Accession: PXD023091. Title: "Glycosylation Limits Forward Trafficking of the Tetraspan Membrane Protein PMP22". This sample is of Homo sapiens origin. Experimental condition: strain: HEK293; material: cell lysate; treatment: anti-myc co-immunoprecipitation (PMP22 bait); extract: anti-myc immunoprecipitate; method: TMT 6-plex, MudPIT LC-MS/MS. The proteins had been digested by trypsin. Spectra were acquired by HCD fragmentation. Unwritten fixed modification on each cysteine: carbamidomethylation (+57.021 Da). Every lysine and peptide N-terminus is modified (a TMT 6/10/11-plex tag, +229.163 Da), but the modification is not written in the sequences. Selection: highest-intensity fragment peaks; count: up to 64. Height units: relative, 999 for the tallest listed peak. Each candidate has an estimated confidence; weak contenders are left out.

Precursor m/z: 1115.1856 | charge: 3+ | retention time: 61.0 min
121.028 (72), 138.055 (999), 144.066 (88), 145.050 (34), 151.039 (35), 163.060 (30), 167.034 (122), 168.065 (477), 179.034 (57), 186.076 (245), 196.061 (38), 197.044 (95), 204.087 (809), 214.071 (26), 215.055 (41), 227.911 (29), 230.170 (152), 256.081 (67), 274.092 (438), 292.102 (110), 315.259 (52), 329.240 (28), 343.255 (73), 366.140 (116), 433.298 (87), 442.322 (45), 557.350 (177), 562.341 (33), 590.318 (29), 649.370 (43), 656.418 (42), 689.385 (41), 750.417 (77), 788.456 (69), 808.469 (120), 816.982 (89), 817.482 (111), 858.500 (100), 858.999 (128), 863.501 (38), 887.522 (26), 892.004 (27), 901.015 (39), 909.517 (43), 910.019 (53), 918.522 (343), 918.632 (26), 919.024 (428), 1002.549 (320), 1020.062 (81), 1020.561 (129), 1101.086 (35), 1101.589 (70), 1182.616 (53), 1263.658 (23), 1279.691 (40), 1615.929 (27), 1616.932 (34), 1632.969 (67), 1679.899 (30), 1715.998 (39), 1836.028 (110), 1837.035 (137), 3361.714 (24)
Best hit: IVDVN(HexNAc3Hex5NeuAc1)LTSEGK
Assignment confidence: strong, 90%
Also possible: none in contention
Formula: C131[13C]8H233N19[15N]2O71 | Mass error: -3.8 ppm | Intensity explained: 74% | Bond coverage: 9 of 10 | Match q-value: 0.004 | From protein: Transmembrane 9 superfamily member 3 (TM9SF3, Q9HD45) | Protein positions: 170-180 | Neutral mass: 3342.535 Da | Order taken from the database: G10-K11
Annotated peaks:
ox HexNAc fragment	138.055
ox HexNAc fragment	144.066
ox HexNAc-2H2O	168.065
ox HexNAc-H2O	186.076
ox HexNAc	204.087
cleaved tag	230.170
ox NeuAc-H2O	274.092
ox NeuAc	292.102
a1	315.259
b1	343.255
ox HexHexNAc	366.140
y2	433.298
b2	442.322
b3	557.350
y3	562.341
y4	649.370
b4	656.418
y5	750.417
Y0^2+	816.982
Y0^2+ 13C	817.482
y6	863.501
Y1^2+	918.522
Y1^2+ 13C	919.024
Y2^2+	1020.062
Y2^2+ 13C	1020.561
Y3^2+	1101.086
Y3^2+ 13C	1101.589
Y0	1632.969
Y1	1836.028
Y1 13C	1837.035